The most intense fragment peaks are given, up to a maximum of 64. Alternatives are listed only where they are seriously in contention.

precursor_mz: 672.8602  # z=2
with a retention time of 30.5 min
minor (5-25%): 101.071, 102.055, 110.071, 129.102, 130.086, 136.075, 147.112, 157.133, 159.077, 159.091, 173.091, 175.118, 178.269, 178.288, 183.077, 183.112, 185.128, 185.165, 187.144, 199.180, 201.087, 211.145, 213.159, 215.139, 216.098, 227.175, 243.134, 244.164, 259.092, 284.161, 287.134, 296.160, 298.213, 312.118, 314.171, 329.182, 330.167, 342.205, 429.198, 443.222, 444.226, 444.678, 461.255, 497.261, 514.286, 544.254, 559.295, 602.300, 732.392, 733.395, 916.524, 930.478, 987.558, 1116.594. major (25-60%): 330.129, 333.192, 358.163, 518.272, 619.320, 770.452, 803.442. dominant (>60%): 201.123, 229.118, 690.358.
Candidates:
1. VEEALLATGQWK, secure
Mods: none
Monoisotopic mass: 1343.7085 Da
Error: -2.0 ppm
Cleavages seen: 10 of 11
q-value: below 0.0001
Species: Homo sapiens
Neutral mass: 1343.706 Da
Specificity: one end was not made by the enzyme
Marked peaks:
y1 +K	147.112
y2 +W	333.192
y3 +Q	461.255
y4 +G	518.272
y5 +T	619.320
y6 +A	690.358
y7 +L	803.442
y8 +L	916.524
y9 +A	987.558
y10 +E	1116.594
b2 +VE	229.118
b3 +E	358.163
b4 +A	429.198
y1-H2O	129.102
y1-NH3	130.086
y3-NH3	444.226
a2	201.123
a3	330.167
internal-AL-CO	157.133
internal-TG	159.077
internal-AT	173.091
internal-EA-H2O	183.077
internal-AL	185.128
internal-LL-CO	199.180
internal-EA	201.087
internal-LL	227.175
internal-EE	259.092
internal-TGQ	287.134
internal-EAL-H2O	296.160
internal-ALL	298.213
internal-EEA-H2O	312.118
internal-EAL	314.171
internal-EEA	330.129
imm(Q)	101.071
imm(E)	102.055
imm(W)	159.091

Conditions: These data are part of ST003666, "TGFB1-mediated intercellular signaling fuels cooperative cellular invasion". Species sampled: Homo sapiens. Sample conditions: material: conditioned medium; strain: leader subpopulation. The proteins were cleaved with trypsin. The mass spectrometer used was Thermo Orbitrap Fusion Lumos Tribrid, with HCD as the fragmentation method.